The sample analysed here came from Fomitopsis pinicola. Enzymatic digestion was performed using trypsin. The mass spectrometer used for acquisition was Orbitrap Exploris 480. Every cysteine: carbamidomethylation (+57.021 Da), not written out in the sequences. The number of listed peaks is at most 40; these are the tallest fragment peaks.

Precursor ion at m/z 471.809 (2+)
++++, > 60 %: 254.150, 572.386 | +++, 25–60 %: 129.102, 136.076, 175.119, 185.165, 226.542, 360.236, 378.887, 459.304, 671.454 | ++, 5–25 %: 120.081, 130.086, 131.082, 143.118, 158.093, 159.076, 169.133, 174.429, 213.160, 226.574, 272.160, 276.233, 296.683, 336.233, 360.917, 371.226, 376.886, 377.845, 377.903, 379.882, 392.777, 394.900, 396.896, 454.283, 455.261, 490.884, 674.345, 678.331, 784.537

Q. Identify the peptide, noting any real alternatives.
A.
#1 GTLVLVGKR (0.85)
#2 GTLVIVGKR (0.15)
These differ only by I and L, which have the same mass.

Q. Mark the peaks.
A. 175.12 -> y1, 360.24 -> y3, 459.30 -> y4, 572.39 -> y5, 671.45 -> y6, 336.23 -> y6^2+, 784.54 -> y7, 392.78 -> y7^2+, 159.08 -> b2, 272.16 -> b3, 371.23 -> b4, 158.09 -> y1-17, 254.15 -> b3-18, 131.08 -> a2, 185.17 -> LV-28 internal, 213.16 -> LV internal